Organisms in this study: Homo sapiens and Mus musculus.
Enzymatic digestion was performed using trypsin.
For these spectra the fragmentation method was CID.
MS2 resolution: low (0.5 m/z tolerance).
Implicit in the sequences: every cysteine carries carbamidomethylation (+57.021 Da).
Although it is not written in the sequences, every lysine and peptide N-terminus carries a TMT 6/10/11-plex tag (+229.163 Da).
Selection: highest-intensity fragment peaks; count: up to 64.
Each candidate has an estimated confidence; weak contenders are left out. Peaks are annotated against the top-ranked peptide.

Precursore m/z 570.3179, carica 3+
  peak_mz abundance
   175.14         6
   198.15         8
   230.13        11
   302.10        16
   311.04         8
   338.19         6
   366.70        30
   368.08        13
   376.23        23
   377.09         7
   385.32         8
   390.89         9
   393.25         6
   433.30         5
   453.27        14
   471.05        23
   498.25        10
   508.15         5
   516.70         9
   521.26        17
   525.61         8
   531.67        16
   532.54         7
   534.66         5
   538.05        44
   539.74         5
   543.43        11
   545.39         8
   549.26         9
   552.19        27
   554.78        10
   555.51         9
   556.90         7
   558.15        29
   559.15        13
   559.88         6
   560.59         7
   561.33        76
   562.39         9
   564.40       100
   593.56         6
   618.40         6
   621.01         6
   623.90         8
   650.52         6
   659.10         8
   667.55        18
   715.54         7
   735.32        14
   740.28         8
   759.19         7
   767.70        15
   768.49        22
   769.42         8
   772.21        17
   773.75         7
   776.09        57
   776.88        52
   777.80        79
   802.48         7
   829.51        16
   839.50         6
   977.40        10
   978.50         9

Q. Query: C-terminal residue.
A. Arginine (R)

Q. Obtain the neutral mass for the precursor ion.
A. Neutral mass: 1707.932 Da; formula: (m/z − 1.00728) × 3.

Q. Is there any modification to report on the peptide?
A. None to report.

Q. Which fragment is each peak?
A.
m/z 175.14: y1 +R
m/z 366.70: y4^2 +EAK
m/z 659.10: y9^2
m/z 393.25: b1 +Y
m/z 735.32: b4 +NNN
m/z 977.40: b6 +LE
m/z 564.40: precursor-H2O^3

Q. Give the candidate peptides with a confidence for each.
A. YNNNLEEAKR (very strong)

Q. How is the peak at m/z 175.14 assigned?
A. The ion y1 accounts for m/z 175.14: the last residue (R), charge 1+.

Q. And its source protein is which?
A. ATP-dependent translocase ABCB1 (Abcb1a, P21447, Mus musculus), residues 273 to 282.

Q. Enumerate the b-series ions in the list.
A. b1, b4 and b6.